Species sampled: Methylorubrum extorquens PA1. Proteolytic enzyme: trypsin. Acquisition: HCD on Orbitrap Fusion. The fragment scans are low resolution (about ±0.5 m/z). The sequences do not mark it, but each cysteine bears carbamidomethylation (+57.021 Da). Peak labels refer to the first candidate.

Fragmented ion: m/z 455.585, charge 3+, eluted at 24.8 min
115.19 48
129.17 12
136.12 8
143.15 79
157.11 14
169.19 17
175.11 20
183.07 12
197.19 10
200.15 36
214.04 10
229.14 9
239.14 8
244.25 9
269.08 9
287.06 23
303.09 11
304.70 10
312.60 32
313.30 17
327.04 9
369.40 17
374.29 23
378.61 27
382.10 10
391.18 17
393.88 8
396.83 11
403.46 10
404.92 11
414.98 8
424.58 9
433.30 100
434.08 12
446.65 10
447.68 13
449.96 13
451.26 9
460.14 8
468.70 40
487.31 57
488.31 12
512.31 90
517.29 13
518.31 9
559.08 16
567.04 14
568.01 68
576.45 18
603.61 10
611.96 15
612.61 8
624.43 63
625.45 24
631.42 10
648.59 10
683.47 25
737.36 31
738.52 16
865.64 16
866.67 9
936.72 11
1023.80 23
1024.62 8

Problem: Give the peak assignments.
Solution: 433.30 y8++ | 512.31 y10++ | 143.15 b2 | 624.43 y5 | 487.31 y4 | 115.19 a2 | 468.70 y9++ | 737.36 y6 | 625.45 y5 13C | 1023.80 y10 | 374.29 y3 | 175.11 y1 | 576.45 y11++ | 369.40 y6++ | 865.64 y8 | 738.52 y6 13C | 611.96 y12++ | 157.11 y1-H2O | 449.96 p-H2O+++ | 488.31 y4 13C | 303.09 y2 | 936.72 y9 | 404.92 y7++ | 214.04 b3 | 866.67 y8 13C | 244.25 y4++ | 1024.62 y10 13C

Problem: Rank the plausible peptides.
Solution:
#1 AAAQSAGALHLAQR (99%)

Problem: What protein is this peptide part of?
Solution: Putative cystathionine gamma-synthase, PLP-dependent (MetB) (TK0001_2924, A0A2N9AQA8), residues 280 to 293 (shared; other genes: 1).

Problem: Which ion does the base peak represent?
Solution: The ion y8++ accounts for m/z 433.30: the last 8 residues (GALHLAQR), charge 2+.